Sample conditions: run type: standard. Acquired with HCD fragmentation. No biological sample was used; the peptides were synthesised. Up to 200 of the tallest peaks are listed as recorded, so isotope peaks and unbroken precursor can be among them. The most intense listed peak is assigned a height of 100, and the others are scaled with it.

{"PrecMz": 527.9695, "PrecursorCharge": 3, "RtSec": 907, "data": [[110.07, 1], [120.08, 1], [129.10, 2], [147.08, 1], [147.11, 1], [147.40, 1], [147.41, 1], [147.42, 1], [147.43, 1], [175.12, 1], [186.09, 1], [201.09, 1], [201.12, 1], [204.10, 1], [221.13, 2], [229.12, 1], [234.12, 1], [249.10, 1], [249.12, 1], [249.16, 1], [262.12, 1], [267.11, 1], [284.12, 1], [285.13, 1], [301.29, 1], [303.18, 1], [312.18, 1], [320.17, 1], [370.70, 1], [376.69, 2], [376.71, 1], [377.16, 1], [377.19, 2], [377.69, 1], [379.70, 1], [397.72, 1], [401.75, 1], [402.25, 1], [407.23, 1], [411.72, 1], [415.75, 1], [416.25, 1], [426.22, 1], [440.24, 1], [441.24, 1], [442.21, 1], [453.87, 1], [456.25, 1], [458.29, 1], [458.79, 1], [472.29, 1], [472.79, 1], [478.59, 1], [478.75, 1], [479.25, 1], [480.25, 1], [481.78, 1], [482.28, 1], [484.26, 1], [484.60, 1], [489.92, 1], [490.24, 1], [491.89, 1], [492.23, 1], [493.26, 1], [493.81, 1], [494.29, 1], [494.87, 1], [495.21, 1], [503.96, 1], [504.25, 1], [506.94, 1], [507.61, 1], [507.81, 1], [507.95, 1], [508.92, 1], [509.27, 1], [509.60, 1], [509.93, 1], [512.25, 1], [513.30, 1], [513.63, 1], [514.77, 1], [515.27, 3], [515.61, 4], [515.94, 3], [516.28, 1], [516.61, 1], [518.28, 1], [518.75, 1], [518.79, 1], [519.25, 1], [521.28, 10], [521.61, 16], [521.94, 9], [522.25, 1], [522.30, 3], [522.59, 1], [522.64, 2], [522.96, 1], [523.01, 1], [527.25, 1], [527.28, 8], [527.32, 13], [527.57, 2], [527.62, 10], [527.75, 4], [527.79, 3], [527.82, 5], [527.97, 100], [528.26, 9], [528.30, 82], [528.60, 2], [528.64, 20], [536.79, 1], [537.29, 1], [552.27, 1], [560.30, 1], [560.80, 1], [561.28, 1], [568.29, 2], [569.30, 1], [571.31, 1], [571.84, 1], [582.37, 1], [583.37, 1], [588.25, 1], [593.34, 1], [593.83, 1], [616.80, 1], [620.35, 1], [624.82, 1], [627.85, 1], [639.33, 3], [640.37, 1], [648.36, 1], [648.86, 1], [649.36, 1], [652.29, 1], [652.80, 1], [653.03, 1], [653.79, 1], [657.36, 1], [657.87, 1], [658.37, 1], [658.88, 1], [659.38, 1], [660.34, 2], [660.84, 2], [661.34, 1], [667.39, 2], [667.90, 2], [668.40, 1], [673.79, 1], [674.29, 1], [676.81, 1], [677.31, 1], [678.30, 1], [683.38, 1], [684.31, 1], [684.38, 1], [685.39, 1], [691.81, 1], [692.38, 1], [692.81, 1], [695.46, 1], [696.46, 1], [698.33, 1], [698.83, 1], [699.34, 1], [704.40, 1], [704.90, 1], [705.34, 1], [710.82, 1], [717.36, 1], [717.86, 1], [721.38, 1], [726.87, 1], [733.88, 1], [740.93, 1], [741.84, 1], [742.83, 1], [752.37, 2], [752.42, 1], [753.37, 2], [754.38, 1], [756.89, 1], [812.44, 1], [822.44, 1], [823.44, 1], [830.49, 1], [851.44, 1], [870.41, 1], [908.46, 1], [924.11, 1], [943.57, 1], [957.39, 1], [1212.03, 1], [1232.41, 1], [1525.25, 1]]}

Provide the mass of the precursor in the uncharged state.
Multiplying (m/z − 1.00728) by 3 gives a neutral mass of 1580.887 Da.

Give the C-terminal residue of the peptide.
R, that is, arginine.

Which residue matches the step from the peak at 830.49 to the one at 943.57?
A difference of 113.08 is observed; it matches leucine or isoleucine (L/I), residue mass 113.08.

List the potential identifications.
#1 TFSRKPILAQHQR	99%

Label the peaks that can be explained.
110.07: imm H, 120.08: imm F, 175.12: y1, 221.13: a2, 249.12: b2, 303.18: y2, 320.17: y5^2+, 376.71: y6^2+, 407.23: b7-NH3^2+, 415.75: b7^2+, 416.25: b7^2+ 13C, 440.24: y3, 441.24: y3 13C, 472.29: b8^2+, 472.79: b8^2+ 13C, 481.78: y8^2+, 494.29: y12^3+, 507.81: b9^2+, 522.30: precursor-NH3^3+, 522.64: precursor-NH3^3+ 13C, 527.97: precursor^3+, 528.30: precursor^3+ 13C, 528.64: precursor^3+ 13C2, 568.29: y4, 569.30: y4 13C, 571.84: b10^2+, 620.35: b5, 639.33: y5, 640.37: b11^2+, 658.88: y11-NH3^2+, 659.38: y11-NH3^2+ 13C, 667.39: y11^2+, 667.90: y11^2+ 13C, 668.40: y11^2+ 13C2, 704.40: b12^2+, 704.90: b12^2+ 13C, 740.93: y12^2+, 752.42: y6, 830.49: b7, 943.57: b8